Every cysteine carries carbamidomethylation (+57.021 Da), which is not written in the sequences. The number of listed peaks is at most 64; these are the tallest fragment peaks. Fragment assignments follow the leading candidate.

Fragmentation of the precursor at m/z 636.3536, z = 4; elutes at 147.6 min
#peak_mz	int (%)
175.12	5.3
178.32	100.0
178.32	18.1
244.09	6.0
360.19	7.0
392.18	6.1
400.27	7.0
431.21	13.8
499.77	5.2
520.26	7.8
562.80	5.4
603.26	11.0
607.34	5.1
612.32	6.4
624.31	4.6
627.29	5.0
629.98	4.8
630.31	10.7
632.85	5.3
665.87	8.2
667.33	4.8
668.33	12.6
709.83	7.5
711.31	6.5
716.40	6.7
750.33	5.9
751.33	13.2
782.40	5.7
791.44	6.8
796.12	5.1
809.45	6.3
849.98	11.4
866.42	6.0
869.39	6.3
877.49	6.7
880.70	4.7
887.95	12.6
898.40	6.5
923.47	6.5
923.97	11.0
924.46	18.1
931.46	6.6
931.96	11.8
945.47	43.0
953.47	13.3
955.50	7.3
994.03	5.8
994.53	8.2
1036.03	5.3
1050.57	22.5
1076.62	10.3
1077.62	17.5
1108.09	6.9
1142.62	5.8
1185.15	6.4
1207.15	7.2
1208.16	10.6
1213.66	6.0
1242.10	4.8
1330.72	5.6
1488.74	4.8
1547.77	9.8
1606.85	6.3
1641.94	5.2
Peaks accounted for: 1330.72 = y(12) | 665.87 = y(12)^2+ | 716.40 = y(13)^2+ +T | 791.44 = z(7) | 1213.66 = z(11) | 607.34 = z(11)^2+ | 849.98 = z(16)^2+ | 1076.62 = z(20)^2+ | 499.77 = b(10)^2+ | 392.18 = c(4) | 994.03 = c(19)^2+ | 1050.57 = c(20)^2+ +L | 1108.09 = c(21)^2+ +D | 1207.15 = c(23)^2+ +VV | 994.53 = c(19)^2+ isotope
Matches:
#1 SADTRPISAVITTLATHAYLDVVK [probable, 90%]
Calculated monoisotopic mass: 2541.3803 Da; Mass error: +2.0 ppm; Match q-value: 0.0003; Observed mass: 2541.385 Da; Order not fixed by the main ion series: S1-T4, R5-S8, A9-V10, L14-H17, A18-Y19

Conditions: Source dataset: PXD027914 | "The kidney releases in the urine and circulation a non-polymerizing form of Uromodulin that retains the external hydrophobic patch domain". Experimental condition: organism: Homo sapiens; method: Orbitrap Fusion Lumos, trypsin digest, EThcD. Enzymatic digestion was performed using trypsin. Fragmentation | EThcD.